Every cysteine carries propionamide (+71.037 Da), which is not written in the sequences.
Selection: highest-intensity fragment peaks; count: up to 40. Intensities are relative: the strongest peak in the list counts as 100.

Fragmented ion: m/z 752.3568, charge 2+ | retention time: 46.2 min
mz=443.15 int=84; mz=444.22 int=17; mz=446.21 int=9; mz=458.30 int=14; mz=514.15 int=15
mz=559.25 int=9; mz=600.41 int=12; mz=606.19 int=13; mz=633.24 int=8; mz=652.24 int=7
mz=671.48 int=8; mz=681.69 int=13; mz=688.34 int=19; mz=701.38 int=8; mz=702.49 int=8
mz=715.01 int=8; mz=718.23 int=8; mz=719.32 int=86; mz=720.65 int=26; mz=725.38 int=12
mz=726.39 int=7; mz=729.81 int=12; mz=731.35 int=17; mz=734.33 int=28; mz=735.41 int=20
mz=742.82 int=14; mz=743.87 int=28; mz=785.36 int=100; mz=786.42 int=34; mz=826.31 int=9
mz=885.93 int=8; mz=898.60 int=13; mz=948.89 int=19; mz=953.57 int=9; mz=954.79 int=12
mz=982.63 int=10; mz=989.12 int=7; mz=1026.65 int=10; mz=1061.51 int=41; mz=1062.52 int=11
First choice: SCKSELPSSAPGGGGV
Certainty: 90%
Monoisotopic mass: 1502.7035 Da | Explained intensity: 54% | Backbone bonds with an ion: 5 of 15 | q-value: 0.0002 | Protein's organism: Homo sapiens | Order not shown by the fragments: S1-E5, P11-V16
Annotation: [(443.15, "y6"), (444.22, "y6 iso1"), (514.15, "y7"), (606.19, "b5"), (688.34, "y9"), (701.38, "b6-H2O"), (719.32, "b6"), (785.36, "y10"), (786.42, "y10 iso1"), (1061.51, "b10"), (1062.52, "b10 iso1")]

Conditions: Sample source (organism): Homo sapiens. Recorded for this sample: material: neurons. Digestion of the proteins employed trypsin. The mass spectrometer used was LTQ Orbitrap Velos, with CID as the fragmentation method. MS2 resolution: low (0.5 m/z tolerance).